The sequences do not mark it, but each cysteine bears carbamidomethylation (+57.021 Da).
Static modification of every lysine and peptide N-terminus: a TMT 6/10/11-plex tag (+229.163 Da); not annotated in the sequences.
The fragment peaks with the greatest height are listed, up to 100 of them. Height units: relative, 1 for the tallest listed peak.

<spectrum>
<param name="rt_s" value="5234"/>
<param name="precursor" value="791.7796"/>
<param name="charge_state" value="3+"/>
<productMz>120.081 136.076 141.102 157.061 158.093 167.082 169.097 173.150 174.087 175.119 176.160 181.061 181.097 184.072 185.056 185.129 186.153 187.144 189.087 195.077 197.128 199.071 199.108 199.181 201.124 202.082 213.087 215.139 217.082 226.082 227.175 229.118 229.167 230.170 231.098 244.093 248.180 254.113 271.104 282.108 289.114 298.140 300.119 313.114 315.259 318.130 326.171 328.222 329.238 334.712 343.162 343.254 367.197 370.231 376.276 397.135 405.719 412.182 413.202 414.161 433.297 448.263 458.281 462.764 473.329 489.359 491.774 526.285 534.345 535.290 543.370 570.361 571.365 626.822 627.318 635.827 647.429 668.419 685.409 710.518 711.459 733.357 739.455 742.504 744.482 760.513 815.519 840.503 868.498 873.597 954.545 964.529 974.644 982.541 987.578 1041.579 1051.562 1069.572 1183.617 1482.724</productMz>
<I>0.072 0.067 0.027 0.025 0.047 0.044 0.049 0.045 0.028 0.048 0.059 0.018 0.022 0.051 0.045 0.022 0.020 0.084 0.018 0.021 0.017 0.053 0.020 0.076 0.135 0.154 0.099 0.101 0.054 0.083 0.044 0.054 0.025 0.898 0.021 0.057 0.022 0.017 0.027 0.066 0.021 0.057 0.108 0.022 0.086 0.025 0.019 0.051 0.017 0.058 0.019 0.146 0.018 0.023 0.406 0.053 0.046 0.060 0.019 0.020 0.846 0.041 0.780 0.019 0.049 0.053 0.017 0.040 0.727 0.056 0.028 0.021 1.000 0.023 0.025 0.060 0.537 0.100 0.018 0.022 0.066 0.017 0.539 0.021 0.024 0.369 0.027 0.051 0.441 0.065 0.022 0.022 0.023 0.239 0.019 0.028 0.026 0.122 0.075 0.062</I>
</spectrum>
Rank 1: IDLPAENSNSETIIITGK (prob. 99%)
Formula: C98[13C]8H179N23[15N]2O35; Backbone bonds with an ion: 16 of 17; Species: Mus musculus
Annotated peaks: 141.102 (internal PA-CO), 169.097 (internal PA), 174.087 (internal NS-CO), 184.072 (internal NS-H2O), 187.144 (internal TI-CO), 189.087 (internal SE-CO), 197.128 (internal TI-H2O), 199.071 (internal SE-H2O), 199.181 (internal II-CO), 201.124 (internal DL-CO), 202.082 (internal NS), 213.087 (internal ET-H2O), 215.139 (internal TI), 217.082 (internal SE), 226.082 (internal EN-H2O), 227.175 (internal II), 229.118 (internal DL), 230.170 (intact tag), 231.098 (internal ET), 244.093 (internal EN), 271.104 (internal SNS-H2O), 289.114 (internal SNS), 298.140 (internal PAE), 300.119 (internal SET-H2O), 315.259 (a1), 318.130 (internal SET), 326.171 (internal DLP), 328.222 (internal TII), 343.254 (b1), 376.276 (y1), 412.182 (internal PAEN), 433.297 (y2), 458.281 (b2), 534.345 (y3), 543.370 (a3), 571.365 (b3), 647.429 (y4), 668.419 (b4), 711.459 (a5), 739.455 (b5), 742.504 (y5-H2O), 760.513 (y5), 840.503 (a6), 868.498 (b6), 873.597 (y6), 954.545 (a7), 964.529 (b7-H2O), 974.644 (y7), 982.541 (b7), 1041.579 (a8), 1051.562 (b8-H2O), 1069.572 (b8), 1183.617 (b9), 1482.724 (b12-H2O)

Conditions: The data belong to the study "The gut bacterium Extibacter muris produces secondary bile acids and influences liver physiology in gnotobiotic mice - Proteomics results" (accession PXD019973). Taxonomy: Mus musculus. Sample details: material: liver. The protein sample was treated with trypsin for digestion. These spectra were measured on Q Exactive HF.